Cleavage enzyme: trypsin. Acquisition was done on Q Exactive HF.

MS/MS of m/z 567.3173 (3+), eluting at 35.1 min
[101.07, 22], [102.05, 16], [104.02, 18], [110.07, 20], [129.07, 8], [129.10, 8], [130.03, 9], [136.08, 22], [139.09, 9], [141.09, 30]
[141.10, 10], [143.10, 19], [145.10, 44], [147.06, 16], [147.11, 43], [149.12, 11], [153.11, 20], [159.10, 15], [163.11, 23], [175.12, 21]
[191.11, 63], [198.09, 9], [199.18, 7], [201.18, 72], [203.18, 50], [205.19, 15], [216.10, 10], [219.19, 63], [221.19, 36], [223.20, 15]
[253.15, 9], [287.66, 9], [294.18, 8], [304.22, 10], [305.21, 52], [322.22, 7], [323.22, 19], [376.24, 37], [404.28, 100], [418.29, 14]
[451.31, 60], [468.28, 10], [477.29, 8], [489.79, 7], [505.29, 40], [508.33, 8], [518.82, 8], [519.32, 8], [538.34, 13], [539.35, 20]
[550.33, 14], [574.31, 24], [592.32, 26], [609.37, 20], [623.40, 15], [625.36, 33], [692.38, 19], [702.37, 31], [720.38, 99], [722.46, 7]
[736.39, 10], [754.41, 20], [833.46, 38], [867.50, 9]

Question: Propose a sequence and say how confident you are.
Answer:
#1 [iTRAQ8plex]-AESQLLEC[Propionamide]K[iTRAQ8plex], 90%

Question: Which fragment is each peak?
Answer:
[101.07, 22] imm(Q), [102.05, 16] imm(E), [104.02, 18] ?, [110.07, 20] ?, [129.07, 8] ?, [129.10, 8] ?, [130.03, 9] ?, [136.08, 22] ?, [139.09, 9] ?, [141.09, 30] ?
[141.10, 10] ?, [143.10, 19] ?, [145.10, 44] ?, [147.06, 16] ?, [147.11, 43] ?, [149.12, 11] ?, [153.11, 20] ?, [159.10, 15] ?, [163.11, 23] ?, [175.12, 21] ?
[191.11, 63] ?, [198.09, 9] ?, [199.18, 7] ?, [201.18, 72] ?, [203.18, 50] ?, [205.19, 15] ?, [216.10, 10] ?, [219.19, 63] ?, [221.19, 36] ?, [223.20, 15] ?
[253.15, 9] ?, [287.66, 9] ?, [294.18, 8] ?, [304.22, 10] ?, [305.21, 52] tag ion, [322.22, 7] ?, [323.22, 19] ?, [376.24, 37] ?, [404.28, 100] ?, [418.29, 14] ?
[451.31, 60] y1, [468.28, 10] ?, [477.29, 8] a2, [489.79, 7] ?, [505.29, 40] b2, [508.33, 8] ?, [518.82, 8] ?, [519.32, 8] ?, [538.34, 13] ?, [539.35, 20] ?
[550.33, 14] ?, [574.31, 24] b3-H2O, [592.32, 26] b3, [609.37, 20] ?, [623.40, 15] ?, [625.36, 33] y2, [692.38, 19] ?, [702.37, 31] b4-H2O, [720.38, 99] b4, [722.46, 7] ?
[736.39, 10] y3-H2O, [754.41, 20] y3, [833.46, 38] b5, [867.50, 9] ?

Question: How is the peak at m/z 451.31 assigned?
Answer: The ion at m/z 451.31 is y1, corresponding to the last residue (K), charge 1+.

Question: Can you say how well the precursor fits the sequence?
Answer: Theoretical m/z 567.3218; mass error -7.9 ppm.

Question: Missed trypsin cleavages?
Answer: None were missed.

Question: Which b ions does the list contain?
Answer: b2, b3, b4 and b5.